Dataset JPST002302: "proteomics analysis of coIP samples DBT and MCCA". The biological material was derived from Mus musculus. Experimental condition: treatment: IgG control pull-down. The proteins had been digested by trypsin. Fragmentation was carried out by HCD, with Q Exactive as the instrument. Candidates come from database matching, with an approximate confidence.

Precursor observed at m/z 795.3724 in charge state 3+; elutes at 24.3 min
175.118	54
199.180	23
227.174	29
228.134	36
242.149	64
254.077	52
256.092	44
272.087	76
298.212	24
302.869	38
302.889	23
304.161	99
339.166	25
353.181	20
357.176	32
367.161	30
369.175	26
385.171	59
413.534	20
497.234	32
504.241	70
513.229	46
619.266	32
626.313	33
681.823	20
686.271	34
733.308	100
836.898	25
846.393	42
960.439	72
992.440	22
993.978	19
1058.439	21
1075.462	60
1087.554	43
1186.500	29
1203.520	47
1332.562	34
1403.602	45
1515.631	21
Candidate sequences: {"(ac)-NDLQLQVQAEQDNLNDAEER": 0.85, "anything else": 0.15}
Modifications: acetylation on the N-terminus
Chemical formula: C96H154N30O41
Calculated mass: 2383.0888 Da
Precursor mass error: +2.8 ppm
Share of listed intensity explained: 70%
Protein: Myosin-6 (Myh6, Q02566)
Taxon: Mus musculus
Observed mass: 2383.095 Da
Fragment assignments: 733.31 -> y_6 | 304.16 -> y_2 | 272.09 -> b_2 | 960.44 -> y_8 | 504.24 -> y_4 | 242.15 -> internal-LQ | 1075.46 -> y_9 | 385.17 -> b_3 | 175.12 -> y_1 | 254.08 -> b_2-H2O | 1203.52 -> y_10 | 513.23 -> b_4 | 1403.60 -> y_12 | 846.39 -> y_7 | 228.13 -> internal-QV | 1332.56 -> y_11 | 626.31 -> b_5 | 357.18 -> a_3 | 619.27 -> y_5 | 367.16 -> y_6++ | 1186.50 -> y_10-NH3 | 1058.44 -> y_9-NH3